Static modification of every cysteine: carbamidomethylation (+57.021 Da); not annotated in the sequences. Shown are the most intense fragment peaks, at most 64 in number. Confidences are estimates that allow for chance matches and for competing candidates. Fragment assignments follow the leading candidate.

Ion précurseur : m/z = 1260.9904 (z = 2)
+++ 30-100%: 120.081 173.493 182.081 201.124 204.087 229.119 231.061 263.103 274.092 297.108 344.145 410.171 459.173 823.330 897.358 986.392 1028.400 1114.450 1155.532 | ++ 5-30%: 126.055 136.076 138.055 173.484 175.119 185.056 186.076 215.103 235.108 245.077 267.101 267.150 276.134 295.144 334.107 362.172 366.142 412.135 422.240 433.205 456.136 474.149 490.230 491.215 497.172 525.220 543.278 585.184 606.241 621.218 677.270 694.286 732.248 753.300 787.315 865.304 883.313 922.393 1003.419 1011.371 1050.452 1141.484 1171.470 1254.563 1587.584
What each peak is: 120.081 -> F immonium, 136.076 -> Y immonium, 182.081 -> y1, 215.103 -> b2, 297.108 -> y2, 334.107 -> internal GM(ox)E, 344.145 -> internal DLD, 362.172 -> b3, 410.171 -> internal FFD, 412.135 -> y3, 459.173 -> internal DLDD, 490.230 -> b4, 491.215 -> internal FDLD, 497.172 -> internal GM(ox)EY, 525.220 -> y4, 694.286 -> b6, 787.315 -> y6, 823.330 -> b7, 922.393 -> b8-CH4SO, 986.392 -> b8, 1050.452 -> b9-CH4SO, 1114.450 -> b9, 1171.470 -> b10, 1587.584 -> b14
Possible sequences:
1. VDFQGM(ox)EYQGGDDEFFDLDDY (99%)
Calculated mass: 2519.9587 Da; Mass error: +3.0 ppm; Bonds covered: 14 of 20; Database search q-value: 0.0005; Protein: Eukaryotic peptide chain release factor subunit 1 (ETF1, P62495); Protein's organism: Homo sapiens; Precursor neutral mass: 2519.966 Da

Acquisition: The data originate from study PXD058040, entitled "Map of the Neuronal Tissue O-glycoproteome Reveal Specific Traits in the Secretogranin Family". Sample organism: Homo sapiens. The protease here was trypsin. Acquired on Orbitrap Fusion with HCD.